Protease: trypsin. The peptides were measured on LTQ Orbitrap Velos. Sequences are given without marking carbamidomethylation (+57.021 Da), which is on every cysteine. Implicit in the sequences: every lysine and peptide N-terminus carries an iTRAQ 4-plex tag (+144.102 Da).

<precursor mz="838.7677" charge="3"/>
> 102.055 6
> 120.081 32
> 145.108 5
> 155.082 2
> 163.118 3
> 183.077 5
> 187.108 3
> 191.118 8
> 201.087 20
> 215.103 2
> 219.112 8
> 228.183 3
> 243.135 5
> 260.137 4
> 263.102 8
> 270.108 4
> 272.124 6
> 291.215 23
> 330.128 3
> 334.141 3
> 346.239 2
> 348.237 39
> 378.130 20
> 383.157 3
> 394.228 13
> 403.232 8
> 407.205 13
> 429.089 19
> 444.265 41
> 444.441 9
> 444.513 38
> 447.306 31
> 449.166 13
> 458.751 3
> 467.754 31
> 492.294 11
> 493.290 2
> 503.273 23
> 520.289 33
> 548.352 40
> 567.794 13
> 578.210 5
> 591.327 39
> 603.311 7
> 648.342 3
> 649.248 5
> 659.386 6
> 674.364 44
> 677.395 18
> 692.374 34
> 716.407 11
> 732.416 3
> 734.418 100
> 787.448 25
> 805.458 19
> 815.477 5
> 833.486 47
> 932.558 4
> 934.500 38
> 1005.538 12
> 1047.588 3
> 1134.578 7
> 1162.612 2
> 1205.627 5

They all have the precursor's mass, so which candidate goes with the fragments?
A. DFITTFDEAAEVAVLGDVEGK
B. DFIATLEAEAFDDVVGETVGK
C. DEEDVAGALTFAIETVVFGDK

Candidate B: DFIATLEAEAFDDVVGETVGK.

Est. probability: 0.99
Labelled peaks:
mz,ion
734.418,y6
833.486,y7
674.364,b5-H2O
548.352,y4
591.327,b4
348.237,y2
934.500,b7
692.374,b5
520.289,b3
120.081,Imm-F
447.306,y3
787.448,b6-H2O
291.215,y1
201.087,int. EA
378.130,int. FDD
805.458,b6
677.395,y5
407.205,b2
449.166,int. AFDD
1005.538,b8
492.294,a3
716.407,y6-H2O
191.118,int. AF-CO
263.102,int. FD
219.112,int. AF
1134.578,b9
102.055,Imm-E
659.386,y5-H2O
272.124,int. AEA
243.135,int. LE
145.108,intact tag
1205.627,b10
183.077,int. EA-H2O
815.477,y7-H2O
932.558,y8
260.137,b1
1047.588,y9
187.108,int. DV-CO
330.128,int. EAE
334.141,int. AFD
1162.612,y10
215.103,int. DV